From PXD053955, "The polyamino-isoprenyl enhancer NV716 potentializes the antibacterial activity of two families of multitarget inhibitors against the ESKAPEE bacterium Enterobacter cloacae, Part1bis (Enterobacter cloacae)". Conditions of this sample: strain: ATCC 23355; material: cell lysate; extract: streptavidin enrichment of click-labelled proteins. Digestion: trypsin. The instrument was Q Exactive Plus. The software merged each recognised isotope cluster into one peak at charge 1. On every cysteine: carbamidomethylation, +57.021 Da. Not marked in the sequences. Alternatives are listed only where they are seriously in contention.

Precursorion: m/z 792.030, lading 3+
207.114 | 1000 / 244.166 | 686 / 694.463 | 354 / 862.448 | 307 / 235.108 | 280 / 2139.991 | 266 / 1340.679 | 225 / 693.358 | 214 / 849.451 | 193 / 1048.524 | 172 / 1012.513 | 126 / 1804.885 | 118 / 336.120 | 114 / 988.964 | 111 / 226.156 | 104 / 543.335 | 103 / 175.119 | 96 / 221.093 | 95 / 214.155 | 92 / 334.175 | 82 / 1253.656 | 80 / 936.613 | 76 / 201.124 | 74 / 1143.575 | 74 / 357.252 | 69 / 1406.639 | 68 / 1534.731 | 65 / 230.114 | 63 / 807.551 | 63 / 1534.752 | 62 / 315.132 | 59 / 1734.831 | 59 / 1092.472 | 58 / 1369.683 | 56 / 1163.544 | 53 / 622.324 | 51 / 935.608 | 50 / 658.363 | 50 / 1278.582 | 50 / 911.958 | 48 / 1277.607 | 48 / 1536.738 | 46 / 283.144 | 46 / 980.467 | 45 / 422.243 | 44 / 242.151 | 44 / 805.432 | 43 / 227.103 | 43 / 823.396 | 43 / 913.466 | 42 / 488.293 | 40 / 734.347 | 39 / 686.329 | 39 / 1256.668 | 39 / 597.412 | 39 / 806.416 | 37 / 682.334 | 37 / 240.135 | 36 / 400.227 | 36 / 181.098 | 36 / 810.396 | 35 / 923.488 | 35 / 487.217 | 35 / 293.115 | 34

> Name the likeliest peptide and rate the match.
SFYGDAAQKENDWGFDWLPK
Estimated confidence: near certain, 99%

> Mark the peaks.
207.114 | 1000 a2 / 244.166 | 686 y2 / 694.463 | 354 none / 862.448 | 307 y7 / 235.108 | 280 b2 / 2139.991 | 266 y18 / 1340.679 | 225 none / 693.358 | 214 none / 849.451 | 193 none / 1048.524 | 172 y8 / 1012.513 | 126 none / 1804.885 | 118 y15 / 336.120 | 114 internal YGD / 988.964 | 111 y17++ / 226.156 | 104 y2-H2O / 543.335 | 103 y4 / 175.119 | 96 none / 221.093 | 95 internal YG / 214.155 | 92 none / 334.175 | 82 none / 1253.656 | 80 none / 936.613 | 76 none / 201.124 | 74 none / 1143.575 | 74 none / 357.252 | 69 y3 / 1406.639 | 68 y11 / 1534.731 | 65 y12 / 230.114 | 63 none / 807.551 | 63 none / 1534.752 | 62 none / 315.132 | 59 internal GDAA / 1734.831 | 59 none / 1092.472 | 58 none / 1369.683 | 56 none / 1163.544 | 53 y9 / 622.324 | 51 none / 935.608 | 50 none / 658.363 | 50 y5 / 1278.582 | 50 none / 911.958 | 48 none / 1277.607 | 48 y10 / 1536.738 | 46 none / 283.144 | 46 none / 980.467 | 45 none / 422.243 | 44 none / 242.151 | 44 none / 805.432 | 43 y6 / 227.103 | 43 none / 823.396 | 43 y13-NH3++ / 913.466 | 42 none / 488.293 | 40 none / 734.347 | 39 none / 686.329 | 39 none / 1256.668 | 39 none / 597.412 | 39 none / 806.416 | 37 none / 682.334 | 37 none / 240.135 | 36 none / 400.227 | 36 none / 181.098 | 36 none / 810.396 | 35 none / 923.488 | 35 none / 487.217 | 35 internal KEND / 293.115 | 34 none

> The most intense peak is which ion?
Peak at m/z 207.114, assigned a2: the first 2 residues (SF), charge 1+, minus CO.

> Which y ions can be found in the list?
y2, y3, y4, y5, y6, y7, y8, y9, y10, y11, y12, y15, y17 and y18.